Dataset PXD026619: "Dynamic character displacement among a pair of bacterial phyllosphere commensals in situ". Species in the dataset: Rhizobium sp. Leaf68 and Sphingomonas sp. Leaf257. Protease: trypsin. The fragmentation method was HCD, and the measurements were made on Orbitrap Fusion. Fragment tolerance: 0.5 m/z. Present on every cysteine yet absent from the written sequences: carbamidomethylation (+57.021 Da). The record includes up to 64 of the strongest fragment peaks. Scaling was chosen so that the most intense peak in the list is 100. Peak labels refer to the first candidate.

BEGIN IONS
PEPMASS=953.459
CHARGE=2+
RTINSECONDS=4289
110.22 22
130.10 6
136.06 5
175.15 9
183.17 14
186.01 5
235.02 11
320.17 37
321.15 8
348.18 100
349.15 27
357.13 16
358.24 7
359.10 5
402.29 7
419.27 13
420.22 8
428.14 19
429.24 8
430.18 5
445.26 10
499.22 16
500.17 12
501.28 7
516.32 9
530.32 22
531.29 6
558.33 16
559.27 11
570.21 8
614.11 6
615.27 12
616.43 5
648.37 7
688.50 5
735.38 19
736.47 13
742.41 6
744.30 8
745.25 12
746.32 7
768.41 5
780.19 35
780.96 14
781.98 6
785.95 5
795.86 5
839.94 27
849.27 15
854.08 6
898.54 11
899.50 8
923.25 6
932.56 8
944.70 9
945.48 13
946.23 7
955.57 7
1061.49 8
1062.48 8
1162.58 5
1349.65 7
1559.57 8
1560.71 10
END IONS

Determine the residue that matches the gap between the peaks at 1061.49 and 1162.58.
The residue matching the gap of 101.09 is threonine (T), residue mass 101.05.

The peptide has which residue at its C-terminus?
R, arginine.

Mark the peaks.
175.15	y1 +R
419.27	y3 +PF
648.37	y5 +QT
735.38	y6 +S
898.54	y7 +Y
1061.49	y8 +Y
1162.58	y9 +T
780.19	y13++
348.18	b3 +(pyro)-QVH
445.26	b4 +P
558.33	b5 +L
615.27	b6 +G
744.30	b7 +E
402.29	y3-NH3
428.14	b4-NH3
183.17	a2
320.17	a3
530.32	a5
944.70	p-H2O++
110.22	Imm-H
136.06	Imm-Y
616.43	b6 M+1
899.50	y7 M+1

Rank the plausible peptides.
(pyro)-QVHPLGETYYSQTPFR, probability 99%

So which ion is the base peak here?
Identity of m/z 348.18: b3 - the first 3 residues (QVH), charge 1+.

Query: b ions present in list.
b3, b4, b5, b6 and b7.